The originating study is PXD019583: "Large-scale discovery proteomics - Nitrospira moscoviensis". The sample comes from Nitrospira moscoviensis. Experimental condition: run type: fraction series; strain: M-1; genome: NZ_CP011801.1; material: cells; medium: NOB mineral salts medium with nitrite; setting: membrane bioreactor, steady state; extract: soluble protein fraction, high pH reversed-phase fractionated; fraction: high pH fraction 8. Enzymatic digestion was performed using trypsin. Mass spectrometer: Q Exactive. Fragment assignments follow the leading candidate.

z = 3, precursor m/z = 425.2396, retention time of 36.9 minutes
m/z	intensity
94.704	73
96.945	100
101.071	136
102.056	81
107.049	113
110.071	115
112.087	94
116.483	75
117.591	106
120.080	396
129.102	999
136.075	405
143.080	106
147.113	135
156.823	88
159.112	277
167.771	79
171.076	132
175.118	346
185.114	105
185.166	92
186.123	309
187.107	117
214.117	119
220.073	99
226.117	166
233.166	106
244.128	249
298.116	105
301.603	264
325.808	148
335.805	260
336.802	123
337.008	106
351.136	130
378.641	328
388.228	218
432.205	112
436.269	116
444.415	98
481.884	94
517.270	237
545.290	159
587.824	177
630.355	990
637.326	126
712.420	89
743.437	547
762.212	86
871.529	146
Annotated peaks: 630.355 is y5, 743.437 is y6, 175.118 is y1, 159.112 is a2, 517.270 is y4, 388.228 is y3, 587.824 is y10²⁺, 871.529 is y7, 187.107 is b2, 436.269 is y7²⁺, 432.205 is int. STDK, 112.087 is imm(R-NH3), 102.056 is imm(E)
Best match: VSTDKILENVR [very strong]
Theoretical neutral mass: 1272.7038 Da
Bond coverage: 8 of 10
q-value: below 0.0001
Source protein: Lipoprotein LPP20-like domain-containing protein (NITMOv2_3175, A0A0K2GFE9)
Protein's organism: Nitrospira moscoviensis
Observed mass: 1272.697 Da